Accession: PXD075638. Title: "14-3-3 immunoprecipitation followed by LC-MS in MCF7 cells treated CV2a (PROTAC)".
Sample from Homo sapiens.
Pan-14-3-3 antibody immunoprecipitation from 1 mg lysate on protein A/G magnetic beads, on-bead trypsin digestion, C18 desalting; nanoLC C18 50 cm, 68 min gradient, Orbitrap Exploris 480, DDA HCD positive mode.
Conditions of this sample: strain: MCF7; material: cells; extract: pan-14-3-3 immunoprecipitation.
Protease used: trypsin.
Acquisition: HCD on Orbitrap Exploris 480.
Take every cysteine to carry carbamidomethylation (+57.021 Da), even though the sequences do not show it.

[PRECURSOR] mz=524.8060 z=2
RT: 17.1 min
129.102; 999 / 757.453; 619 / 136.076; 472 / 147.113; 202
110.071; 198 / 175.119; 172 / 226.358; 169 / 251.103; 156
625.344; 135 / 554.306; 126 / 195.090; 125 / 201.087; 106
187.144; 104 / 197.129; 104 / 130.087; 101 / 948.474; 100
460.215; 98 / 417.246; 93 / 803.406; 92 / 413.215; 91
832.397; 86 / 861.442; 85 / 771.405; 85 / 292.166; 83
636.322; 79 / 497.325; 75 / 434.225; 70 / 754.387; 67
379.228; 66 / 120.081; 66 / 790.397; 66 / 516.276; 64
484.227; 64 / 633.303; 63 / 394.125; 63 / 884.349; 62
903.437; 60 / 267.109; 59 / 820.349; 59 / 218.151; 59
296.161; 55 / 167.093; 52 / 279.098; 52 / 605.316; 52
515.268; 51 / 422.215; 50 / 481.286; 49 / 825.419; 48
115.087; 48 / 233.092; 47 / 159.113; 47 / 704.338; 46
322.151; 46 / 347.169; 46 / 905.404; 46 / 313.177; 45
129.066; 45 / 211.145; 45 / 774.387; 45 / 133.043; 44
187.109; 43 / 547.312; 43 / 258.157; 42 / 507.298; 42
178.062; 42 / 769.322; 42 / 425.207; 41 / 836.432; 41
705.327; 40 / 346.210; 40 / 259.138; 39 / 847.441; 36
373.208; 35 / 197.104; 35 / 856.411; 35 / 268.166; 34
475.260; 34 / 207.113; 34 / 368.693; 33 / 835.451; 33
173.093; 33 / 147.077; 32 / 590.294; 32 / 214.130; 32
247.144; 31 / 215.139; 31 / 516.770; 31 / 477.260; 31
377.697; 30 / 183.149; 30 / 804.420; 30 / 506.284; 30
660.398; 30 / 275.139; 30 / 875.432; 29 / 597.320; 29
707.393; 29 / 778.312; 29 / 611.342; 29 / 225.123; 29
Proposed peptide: YKPLITGEK
Posterior probability: 0.98
Modified residues: none | Formula: C49H81N11O14 | Theoretical neutral mass: 1047.5964 Da | Precursor mass error: +1.0 ppm | Matched intensity: 34% | Cleavages seen: 5 of 8 | Protein's organism: Homo sapiens | Measured neutral mass: 1047.597 Da | Residues the ladder does not order: Y1-K2, T6-E8
Annotated peaks: 129.10: y1-H2O | 757.45: y7 | 136.08: imm. Y | 147.11: y1 | 130.09: y1-NH3 | 292.17: b2 | 434.23: y4 | 379.23: y7²⁺ | 547.31: y5 | 660.40: y6 | 275.14: b2-NH3 | 611.34: internal-PLITGE